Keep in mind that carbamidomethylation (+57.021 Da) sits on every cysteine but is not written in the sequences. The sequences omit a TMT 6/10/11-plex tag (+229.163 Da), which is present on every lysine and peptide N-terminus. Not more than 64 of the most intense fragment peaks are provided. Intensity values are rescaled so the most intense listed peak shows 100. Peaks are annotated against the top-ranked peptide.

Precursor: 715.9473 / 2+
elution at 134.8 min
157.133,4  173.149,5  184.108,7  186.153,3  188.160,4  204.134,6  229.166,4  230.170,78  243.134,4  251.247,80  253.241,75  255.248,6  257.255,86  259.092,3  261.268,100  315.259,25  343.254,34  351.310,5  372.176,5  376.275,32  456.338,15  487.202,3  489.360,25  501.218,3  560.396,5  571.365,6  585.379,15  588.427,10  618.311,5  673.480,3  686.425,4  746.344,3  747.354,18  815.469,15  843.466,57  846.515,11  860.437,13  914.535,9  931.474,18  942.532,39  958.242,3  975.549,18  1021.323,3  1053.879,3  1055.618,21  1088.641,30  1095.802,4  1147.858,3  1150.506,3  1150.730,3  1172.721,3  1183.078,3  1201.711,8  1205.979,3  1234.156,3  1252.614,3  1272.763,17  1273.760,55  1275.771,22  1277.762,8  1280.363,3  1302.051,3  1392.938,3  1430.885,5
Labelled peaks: y1 (376.28); y2 (489.36); y3 (588.43); y5 (846.52); y6 (975.55); y7 (1088.64); b1 (343.25); b2 (456.34); b3 (585.38); b5 (843.47); b6 (942.53); b7 (1055.62); a1 (315.26); a5 (815.47); a6 (914.54); prec (1430.89); internal LEE (372.18); internal EEEV (487.20); internal LEEE (501.22); tag ion (230.17)
ID: ILEEEVIK
Est. probability: 99%
Formula: C60[13C]8H117N11[15N]2O19 | Error: +0.2 ppm | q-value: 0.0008 | Protein match: IF rod domain-containing protein (MGAL_10B045472, A0A8B6FYZ0) | Protein positions: 141-148 | Order taken from the database: none

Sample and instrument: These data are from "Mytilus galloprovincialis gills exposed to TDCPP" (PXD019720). In terms of species, the sample is from Mytilus galloprovincialis. Gill proteins extracted in urea/thiourea/CHAPS, pooled (4 gills), acetone-precipitated, reduced, alkylated, trypsin-digested, TMT6plex-labelled, high-pH reversed-phase fractionated (8 fractions); nanoLC-MS/MS on an LTQ Orbitrap Elite. Conditions of this sample: run type: fraction series; material: gills; mixed conditions: control, solvent control (acetone) and TDCPP 10 µg/L at 7 and 28 days; extract: high pH reversed-phase peptide fraction; fraction: fraction 3. Protein cleavage by trypsin. Instrument = LTQ Orbitrap Elite.